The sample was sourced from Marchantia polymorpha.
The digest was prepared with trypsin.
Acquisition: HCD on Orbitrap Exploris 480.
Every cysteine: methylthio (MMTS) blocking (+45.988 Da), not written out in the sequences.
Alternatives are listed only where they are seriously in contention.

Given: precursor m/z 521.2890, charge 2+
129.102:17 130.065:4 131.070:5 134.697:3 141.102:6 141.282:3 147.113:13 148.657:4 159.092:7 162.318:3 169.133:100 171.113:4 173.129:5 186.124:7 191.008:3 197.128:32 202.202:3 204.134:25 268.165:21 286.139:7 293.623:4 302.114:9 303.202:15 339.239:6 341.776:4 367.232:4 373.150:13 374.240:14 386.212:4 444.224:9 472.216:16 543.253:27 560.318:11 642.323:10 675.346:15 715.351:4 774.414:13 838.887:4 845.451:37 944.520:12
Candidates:
1) PVAVDWAVGK [very strong, 99%]
PTMs: none
Chemical formula: C49H76N12O13
Calculated monoisotopic mass: 1040.5655 Da
Matched intensity: 79%
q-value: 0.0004
Measured neutral mass: 1040.563 Da
Stretches of unproven order: none
Fragment annotation:
129.102  y1-H2O
147.113  y1
159.092  imm. W
169.133  a2
171.113  int(VA)
186.124  y2-H2O
197.128  b2
204.134  y2
268.165  b3
286.139  int(AVD)
302.114  int(DW)
303.202  y3
339.239  a4
367.232  b4
373.150  int(DWA)
374.240  y4
472.216  int(AVDW)
560.318  y5
675.346  y6
774.414  y7
845.451  y8
944.520  y9